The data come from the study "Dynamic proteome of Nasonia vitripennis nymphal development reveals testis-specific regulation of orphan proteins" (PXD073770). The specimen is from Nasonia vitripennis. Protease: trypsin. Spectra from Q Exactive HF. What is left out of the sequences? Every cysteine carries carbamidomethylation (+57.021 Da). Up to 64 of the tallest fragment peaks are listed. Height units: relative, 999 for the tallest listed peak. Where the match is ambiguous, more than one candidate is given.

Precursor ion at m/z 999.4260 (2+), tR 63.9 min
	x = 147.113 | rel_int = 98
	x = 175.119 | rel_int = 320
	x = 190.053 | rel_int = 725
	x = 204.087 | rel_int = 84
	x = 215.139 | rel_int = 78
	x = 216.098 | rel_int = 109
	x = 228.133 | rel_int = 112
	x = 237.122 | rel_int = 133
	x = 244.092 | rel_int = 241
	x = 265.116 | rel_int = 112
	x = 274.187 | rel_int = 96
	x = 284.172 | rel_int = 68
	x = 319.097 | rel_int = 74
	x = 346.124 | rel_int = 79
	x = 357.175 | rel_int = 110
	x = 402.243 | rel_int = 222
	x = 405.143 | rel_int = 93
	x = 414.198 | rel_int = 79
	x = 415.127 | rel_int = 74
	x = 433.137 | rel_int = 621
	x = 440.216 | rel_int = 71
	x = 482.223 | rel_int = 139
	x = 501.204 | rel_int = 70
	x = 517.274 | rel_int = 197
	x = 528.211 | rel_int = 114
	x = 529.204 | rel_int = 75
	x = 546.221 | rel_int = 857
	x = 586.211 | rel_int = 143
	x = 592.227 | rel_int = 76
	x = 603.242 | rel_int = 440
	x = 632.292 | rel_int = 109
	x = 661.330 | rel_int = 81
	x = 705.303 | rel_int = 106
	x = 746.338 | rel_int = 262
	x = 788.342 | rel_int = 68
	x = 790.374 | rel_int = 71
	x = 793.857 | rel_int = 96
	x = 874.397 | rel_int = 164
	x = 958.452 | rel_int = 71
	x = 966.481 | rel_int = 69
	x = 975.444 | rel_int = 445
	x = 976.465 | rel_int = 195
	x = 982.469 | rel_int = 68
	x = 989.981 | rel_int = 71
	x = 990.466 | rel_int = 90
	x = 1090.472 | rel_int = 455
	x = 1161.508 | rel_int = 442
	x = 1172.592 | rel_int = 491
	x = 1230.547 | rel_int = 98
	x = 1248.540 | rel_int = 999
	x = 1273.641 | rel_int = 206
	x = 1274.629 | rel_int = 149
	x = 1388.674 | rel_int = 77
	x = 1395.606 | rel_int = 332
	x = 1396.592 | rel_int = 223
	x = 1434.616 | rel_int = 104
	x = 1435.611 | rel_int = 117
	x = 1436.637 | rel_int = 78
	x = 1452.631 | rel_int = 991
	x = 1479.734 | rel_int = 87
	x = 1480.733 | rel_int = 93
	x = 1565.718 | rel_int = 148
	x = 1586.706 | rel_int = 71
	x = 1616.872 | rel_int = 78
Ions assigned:
175.12: y1+
190.05: b1+
216.10: internal EN-CO
228.13: internal NL
244.09: internal EN
274.19: y2+
319.10: b2+
357.18: internal ENL
402.24: y3+
405.14: a3+
414.20: internal ENLG
415.13: b3-H2O+
433.14: b3+
482.22: b4-CH4SO+
517.27: y4+
528.21: b4-H2O+
546.22: b4+
586.21: b5-NH3+
603.24: b5+
632.29: y5+
746.34: y6+
874.40: y7+
975.44: y8+
1090.47: y9+
1161.51: y10+
1248.54: y11+
1395.61: y12+
1434.62: y13-H2O+
1435.61: y13-NH3+
1452.63: y13+
1565.72: y14+
Matches:
- [Acetyl]-M[Oxidation]ENLGFSADTQNDDQVR (99%)
Modified residues: acetylation on the N-terminus and oxidation on M1 | Theoretical neutral mass: 1996.8432 Da | Intensity explained: 72% | Cleavages seen: 16 of 16 | Residues the ladder does not order: none
Probable co-eluting peptide: TYTDELTPVDSIYDVHK (2+, m/z 998.48): y1+ 147.11, b2+ 265.12, y2+ 284.17, y5+ 661.33, y8+ 976.47, y10+ 1172.59, y11+ 1273.64